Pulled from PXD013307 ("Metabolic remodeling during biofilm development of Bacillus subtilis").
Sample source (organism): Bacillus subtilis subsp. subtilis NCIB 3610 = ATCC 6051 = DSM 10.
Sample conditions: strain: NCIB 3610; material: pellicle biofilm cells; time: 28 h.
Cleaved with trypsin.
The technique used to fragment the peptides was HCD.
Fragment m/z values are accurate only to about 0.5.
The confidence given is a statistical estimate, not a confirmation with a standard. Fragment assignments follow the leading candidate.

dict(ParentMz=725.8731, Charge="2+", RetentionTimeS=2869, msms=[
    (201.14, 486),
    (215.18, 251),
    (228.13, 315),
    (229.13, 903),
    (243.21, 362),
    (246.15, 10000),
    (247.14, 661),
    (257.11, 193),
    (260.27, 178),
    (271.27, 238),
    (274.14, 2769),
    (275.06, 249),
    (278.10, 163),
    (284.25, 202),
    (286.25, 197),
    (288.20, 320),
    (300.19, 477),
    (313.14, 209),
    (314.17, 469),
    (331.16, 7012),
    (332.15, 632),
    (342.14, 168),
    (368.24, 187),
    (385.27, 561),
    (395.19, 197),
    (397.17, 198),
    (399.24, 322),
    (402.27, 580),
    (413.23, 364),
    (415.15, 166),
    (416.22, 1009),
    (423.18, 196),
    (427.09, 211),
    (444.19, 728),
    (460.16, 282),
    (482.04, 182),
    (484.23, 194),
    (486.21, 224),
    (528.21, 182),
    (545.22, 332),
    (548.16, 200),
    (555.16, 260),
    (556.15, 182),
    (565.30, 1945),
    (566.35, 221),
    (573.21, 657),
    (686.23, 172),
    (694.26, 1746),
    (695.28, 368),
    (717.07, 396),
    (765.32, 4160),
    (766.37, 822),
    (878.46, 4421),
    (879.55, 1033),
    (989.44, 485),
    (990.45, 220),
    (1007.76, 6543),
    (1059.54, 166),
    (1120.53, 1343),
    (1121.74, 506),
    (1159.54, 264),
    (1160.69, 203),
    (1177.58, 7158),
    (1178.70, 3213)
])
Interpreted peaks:
y2 +IR 288.20
y3 +N 402.27
y4 +Y 565.30
y5 +E 694.26
y6 +A 765.32
y7 +L 878.46
y9 +LE 1120.53
y10 +G 1177.58
b2 +C[Carbamidomethyl]L 274.14
b3 +G 331.16
b4 +L 444.19
b5 +E 573.21
y3-NH3 385.27
y8-H2O 989.44
y10-H2O 1159.54
b3-H2O 313.14
b5-H2O 555.16
a2 246.15
a4 416.22
a5 545.22
y4 iso1 566.35
y5 iso1 695.28
y6 iso1 766.37
y7 iso1 879.55
y10-H2O iso1 1160.69
y10 iso1 1178.70
Candidate peptides:
* C[Carbamidomethyl]LGLELAEYNIR 0.99
Elemental formula: C63H103N17O20S; Cleavages seen: 9 of 11; Source protein: 2,3-dihydro-2,3-dihydroxybenzoate dehydrogenase (dhbA, P39071); Protein positions: 170-181; Taxon: Bacillus subtilis; Neutral mass: 1449.732 Da; Stretches of unproven order: C1-L2, I11-R12